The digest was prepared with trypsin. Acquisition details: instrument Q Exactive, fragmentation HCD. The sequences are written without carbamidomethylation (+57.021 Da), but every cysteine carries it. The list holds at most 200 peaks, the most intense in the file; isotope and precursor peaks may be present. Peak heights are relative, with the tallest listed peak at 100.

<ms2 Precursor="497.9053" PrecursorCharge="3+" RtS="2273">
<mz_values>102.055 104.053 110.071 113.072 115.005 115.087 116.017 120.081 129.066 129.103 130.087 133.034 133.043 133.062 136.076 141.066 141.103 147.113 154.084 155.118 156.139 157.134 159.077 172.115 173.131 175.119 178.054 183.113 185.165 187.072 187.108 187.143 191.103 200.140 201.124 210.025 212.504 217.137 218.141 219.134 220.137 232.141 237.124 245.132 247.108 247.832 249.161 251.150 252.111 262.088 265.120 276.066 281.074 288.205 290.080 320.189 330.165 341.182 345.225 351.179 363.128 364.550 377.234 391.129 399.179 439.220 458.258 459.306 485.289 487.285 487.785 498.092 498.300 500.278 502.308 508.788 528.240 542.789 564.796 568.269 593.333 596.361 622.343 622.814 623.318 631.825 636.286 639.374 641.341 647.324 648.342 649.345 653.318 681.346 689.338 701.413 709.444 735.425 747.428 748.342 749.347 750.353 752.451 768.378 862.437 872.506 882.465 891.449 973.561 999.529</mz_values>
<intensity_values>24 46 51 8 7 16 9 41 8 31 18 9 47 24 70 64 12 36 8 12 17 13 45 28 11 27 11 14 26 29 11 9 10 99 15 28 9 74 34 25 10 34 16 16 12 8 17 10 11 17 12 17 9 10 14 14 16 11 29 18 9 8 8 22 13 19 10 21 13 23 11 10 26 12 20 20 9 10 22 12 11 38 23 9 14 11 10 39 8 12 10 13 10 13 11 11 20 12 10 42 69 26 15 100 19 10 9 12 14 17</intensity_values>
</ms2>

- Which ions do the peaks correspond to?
  - y1+ +R, 175.119
- y2+ +G, 232.141
- y3+ +I, 345.225
- y4+ +R[+0.9840], 502.308
- y5+ +H, 639.374
- y5++, 320.189
- y6+ +L, 752.451
- y7++ +Y, 458.258
- y8++ +T, 508.788
- y10++ +CE, 653.318
- b2+ +AD, 187.072
- y4-NH3+, 485.289
- y5-NH3+, 622.343
- y6-NH3+, 735.425
- y8-NH3+, 999.529
- y8-NH3++, 500.278
- y9-NH3++, 564.796
- a2+, 159.077
- int. CET, 391.129
- imm(E), 102.055
- imm(H), 110.071
- imm(C(cam)), 133.043
- imm(Y), 136.076

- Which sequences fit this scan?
  * ADCETYLHR[+0.9840]IGR - fairly confident, 90%

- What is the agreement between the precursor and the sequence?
  Theory gives m/z 497.9051; the error is then +0.3 ppm.

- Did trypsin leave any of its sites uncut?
  Missed sites: 0.

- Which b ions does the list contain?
  b2.

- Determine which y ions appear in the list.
  y1, y2, y3, y4, y5, y6, y7, y8 and y10.